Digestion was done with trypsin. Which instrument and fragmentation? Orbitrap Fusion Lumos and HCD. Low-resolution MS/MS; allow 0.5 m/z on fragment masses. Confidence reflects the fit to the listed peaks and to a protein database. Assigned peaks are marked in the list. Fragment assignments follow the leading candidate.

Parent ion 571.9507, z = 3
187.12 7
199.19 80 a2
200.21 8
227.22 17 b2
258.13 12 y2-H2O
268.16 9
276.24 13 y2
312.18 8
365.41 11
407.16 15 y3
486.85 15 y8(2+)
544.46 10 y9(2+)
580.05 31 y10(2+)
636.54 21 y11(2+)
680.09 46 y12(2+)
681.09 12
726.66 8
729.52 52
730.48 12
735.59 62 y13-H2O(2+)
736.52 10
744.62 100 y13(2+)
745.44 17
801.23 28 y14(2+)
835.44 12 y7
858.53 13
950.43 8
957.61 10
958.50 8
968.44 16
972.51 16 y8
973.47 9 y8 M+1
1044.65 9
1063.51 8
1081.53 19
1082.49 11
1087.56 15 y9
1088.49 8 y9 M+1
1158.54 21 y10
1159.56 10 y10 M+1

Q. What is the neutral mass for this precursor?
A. 1712.830 Da, from (m/z − 1.00728) × 3.

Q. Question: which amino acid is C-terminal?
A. Lysine [K].

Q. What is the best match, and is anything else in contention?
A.
1. LIESIADHDEAIMEK (confidence 0.99)